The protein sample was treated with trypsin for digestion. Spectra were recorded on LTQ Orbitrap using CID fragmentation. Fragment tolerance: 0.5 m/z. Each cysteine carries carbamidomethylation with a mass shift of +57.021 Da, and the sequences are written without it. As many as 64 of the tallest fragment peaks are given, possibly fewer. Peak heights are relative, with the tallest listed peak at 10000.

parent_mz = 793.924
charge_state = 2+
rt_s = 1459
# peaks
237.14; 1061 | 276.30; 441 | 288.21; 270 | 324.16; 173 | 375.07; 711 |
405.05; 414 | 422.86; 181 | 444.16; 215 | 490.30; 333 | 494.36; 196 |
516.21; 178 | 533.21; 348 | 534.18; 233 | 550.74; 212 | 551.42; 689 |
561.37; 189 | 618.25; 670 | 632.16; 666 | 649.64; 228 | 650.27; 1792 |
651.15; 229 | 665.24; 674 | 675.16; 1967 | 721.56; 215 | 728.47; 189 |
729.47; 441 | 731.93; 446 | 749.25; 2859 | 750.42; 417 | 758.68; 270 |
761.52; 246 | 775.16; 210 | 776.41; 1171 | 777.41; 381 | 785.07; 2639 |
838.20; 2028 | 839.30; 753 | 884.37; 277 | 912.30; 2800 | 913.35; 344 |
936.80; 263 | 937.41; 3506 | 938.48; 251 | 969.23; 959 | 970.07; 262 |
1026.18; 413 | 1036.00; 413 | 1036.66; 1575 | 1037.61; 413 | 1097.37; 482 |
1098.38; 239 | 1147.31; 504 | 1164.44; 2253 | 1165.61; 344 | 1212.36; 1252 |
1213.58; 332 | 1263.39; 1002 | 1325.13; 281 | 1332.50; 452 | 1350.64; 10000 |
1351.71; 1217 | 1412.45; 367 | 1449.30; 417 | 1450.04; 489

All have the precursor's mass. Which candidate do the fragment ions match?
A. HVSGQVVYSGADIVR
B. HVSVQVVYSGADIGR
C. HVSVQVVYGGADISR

Chosen: C (HVSVQVVYGGADISR). Matching b and y ions: 8 for A, 18 for B and 25 for C.

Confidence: secure
Marked peaks: 375.07 is y3 | 490.30 is y4 | 618.25 is y6 | 675.16 is y7 | 838.20 is y8 | 937.41 is y9 | 1036.66 is y10 | 1164.44 is y11 | 1263.39 is y12 | 1350.64 is y13 | 237.14 is b2 | 324.16 is b3 | 650.27 is b6 | 749.25 is b7 | 912.30 is b8 | 969.23 is b9 | 1026.18 is b10 | 1097.37 is b11 | 1212.36 is b12 | 1412.45 is b14 | 1332.50 is y13-H2O | 405.05 is b4-H2O | 533.21 is b5-H2O | 884.37 is a8 | 785.07 is p-H2O^2+ | 651.15 is b6 M+1 | 750.42 is b7 M+1 | 839.30 is y8 M+1 | 913.35 is b8 M+1 | 938.48 is y9 M+1 | 970.07 is b9 M+1 | 1037.61 is y10 M+1 | 1098.38 is b11 M+1 | 1165.61 is y11 M+1 | 1351.71 is y13 M+1